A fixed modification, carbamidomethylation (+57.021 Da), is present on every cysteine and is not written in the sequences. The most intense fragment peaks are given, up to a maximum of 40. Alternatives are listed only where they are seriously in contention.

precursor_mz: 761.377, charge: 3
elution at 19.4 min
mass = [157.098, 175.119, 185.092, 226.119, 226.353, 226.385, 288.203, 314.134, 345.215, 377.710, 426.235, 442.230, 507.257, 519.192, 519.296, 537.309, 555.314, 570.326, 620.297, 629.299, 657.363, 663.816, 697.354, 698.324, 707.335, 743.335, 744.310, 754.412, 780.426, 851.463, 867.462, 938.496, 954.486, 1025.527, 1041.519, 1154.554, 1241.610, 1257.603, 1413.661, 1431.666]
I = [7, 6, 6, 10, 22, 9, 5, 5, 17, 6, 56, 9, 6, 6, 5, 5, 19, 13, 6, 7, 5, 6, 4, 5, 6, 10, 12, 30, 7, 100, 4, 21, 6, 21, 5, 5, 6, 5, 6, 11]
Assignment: SPEKLPQSSSSESSPPSPQPTK
Certainty: 0.99
Molecular formula: C96H156N26O38
Intensity explained: 85%
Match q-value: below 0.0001
Protein: Serine/arginine repetitive matrix protein 2 (SRRM2, Q9UQ35)
Protein's organism: Homo sapiens
Order not fixed by the main ion series: S1-P2, P6-Q7, P18-Q19, P20-K22
Interpreted peaks:
345.22 y3 +PTK
570.33 y5 +PQ
657.36 y6 +S
754.41 y7 +P
377.71 y7 2+
851.46 y8 +P
426.24 y8 2+
938.50 y9 +S
1025.53 y10 +S
1154.55 y11 +E
1241.61 y12 +S
185.09 b2 +SP
314.13 b3 +E
442.23 b4 +K
555.31 b5 +L
780.43 b7 +PQ
867.46 b8 +S
954.49 b9 +S
1041.52 b10 +S
1257.60 b12 +SE
629.30 b12 2+
1431.67 b14 +SS
743.34 y15-NH3 2+
537.31 b5-H2O
620.30 b12-H2O 2+
663.82 b13-H2O 2+
1413.66 b14-H2O
707.34 b14-H2O 2+
157.10 a2
226.12 int. PQ
507.26 int. PPSPQ

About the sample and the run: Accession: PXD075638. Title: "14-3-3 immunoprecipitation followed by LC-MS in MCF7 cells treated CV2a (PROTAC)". The sample derives from Homo sapiens. The sample: strain: MCF7; material: cells; extract: pan-14-3-3 immunoprecipitation. Protease: trypsin. Acquisition: HCD on Orbitrap Exploris 480.